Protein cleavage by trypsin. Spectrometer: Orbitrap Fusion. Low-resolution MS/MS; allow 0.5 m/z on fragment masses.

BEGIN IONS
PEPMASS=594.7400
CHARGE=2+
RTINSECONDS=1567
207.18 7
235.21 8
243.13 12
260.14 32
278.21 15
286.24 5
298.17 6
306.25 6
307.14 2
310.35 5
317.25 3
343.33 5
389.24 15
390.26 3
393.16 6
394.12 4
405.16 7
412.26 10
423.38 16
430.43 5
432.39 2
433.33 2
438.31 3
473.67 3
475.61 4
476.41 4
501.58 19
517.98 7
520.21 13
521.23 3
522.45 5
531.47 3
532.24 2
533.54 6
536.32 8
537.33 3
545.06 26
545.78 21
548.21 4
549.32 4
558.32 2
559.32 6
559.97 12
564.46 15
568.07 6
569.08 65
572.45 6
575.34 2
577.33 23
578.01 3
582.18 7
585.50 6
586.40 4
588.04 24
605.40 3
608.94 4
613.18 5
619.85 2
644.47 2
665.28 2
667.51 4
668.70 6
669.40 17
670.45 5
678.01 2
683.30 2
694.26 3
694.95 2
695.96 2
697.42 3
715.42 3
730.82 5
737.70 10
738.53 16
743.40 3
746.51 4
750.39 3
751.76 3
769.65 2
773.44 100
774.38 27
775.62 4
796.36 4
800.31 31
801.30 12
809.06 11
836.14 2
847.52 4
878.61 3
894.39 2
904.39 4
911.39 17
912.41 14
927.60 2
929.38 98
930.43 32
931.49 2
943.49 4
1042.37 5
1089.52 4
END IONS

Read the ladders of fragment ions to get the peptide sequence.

The precursor ion (m/z 594.7400, charge 2+) has a neutral mass of 1187.465 Da.

y ladder, read from the C-terminal end, beginning with water plus a proton (19.018):
y2 278.21: +259.19 = a gap (could be C(+57.02) + V, or K/Q + M, in either order)
y3 393.16: +114.95 = D
y5 669.40: +276.24 = a gap (could be E + F, or E + M(+15.99), or L/I + Y, in either order)
y6 800.31: +130.91 = M
y7 929.38: +129.07 = E
y8 1089.52: +160.14 = C(+57.02)
From the final y ion to the full peptide (MH+): 98.95 = V

b ladder as read from the N-terminus, with a proton (1.007) as the base:
b2 260.14: +259.13 = a gap (could be C(+57.02) + V, or K/Q + M, in either order)
b3 389.24: +129.10 = E
b4 520.21: +130.97 = M
b6 796.36: +276.15 = a gap (could be E + F, or E + M(+15.99), or L/I + Y, in either order)
b7 911.39: +115.03 = D
b8 1042.37: +130.98 = M
Last b ion to whole peptide (MH+, less water): 128.09 = K/Q

Combined: VC(+57.02)EM{276.15}DM(K/Q). These steps give only the mass of each gap.

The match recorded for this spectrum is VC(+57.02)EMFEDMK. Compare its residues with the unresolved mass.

Gap 276.15 -> FE (276.111)
Total: 1187.466 Da calculated, 1187.465 Da from the precursor.

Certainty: secure, 99%
What each peak is: 929.38 is y7, 930.43 is y7 13C, 260.14 is b2, 800.31 is y6, 669.40 is y5, 911.39 is b7, 278.21 is y2, 389.24 is b3, 520.21 is b4, 243.13 is b2-NH3, 801.30 is y6 13C, 393.16 is y3, 670.45 is y5 13C, 1042.37 is b8, 796.36 is b6, 1089.52 is y8, 521.23 is b4 13C, 390.26 is b3 13C